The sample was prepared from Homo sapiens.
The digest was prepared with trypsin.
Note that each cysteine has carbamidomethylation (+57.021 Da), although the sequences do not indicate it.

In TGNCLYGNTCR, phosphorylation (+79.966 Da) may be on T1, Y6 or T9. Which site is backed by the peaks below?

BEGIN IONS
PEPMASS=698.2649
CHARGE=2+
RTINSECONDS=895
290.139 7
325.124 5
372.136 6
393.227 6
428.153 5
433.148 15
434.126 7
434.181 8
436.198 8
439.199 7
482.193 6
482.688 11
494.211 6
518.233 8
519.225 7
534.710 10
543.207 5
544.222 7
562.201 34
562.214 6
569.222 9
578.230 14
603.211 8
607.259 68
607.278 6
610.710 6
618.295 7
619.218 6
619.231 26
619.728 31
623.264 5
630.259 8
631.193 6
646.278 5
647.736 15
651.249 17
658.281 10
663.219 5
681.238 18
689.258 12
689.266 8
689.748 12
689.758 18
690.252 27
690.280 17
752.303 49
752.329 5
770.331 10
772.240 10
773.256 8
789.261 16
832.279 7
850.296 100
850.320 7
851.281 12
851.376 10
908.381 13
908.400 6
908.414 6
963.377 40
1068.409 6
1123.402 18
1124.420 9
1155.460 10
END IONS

The site turns out to be Y6: TGNCLY[Phospho]GNTCR. y3 at 436.198, y5 at 607.259 and b6 at 789.261 will fit Y6 but will not fit T9. Ion evidence (y8++ at 562.201, y6 at 850.296 and y7 at 963.377) fits Y6, not T1.

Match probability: 99%
Identified fragments:
mz,ion
433.15,b4
436.20,y3
482.19,y7++
562.20,y8++
607.26,y5
610.71,y9-NH3++
619.23,y9++
619.73,y9++ isotope
631.19,int NCLY[Phospho]
647.74,y10++
689.26,precursor-H2O++
689.75,precursor-NH3++
689.76,precursor-H2O++ isotope
772.24,b6-NH3
789.26,b6
832.28,y6-H2O
850.30,y6
963.38,y7
1123.40,y8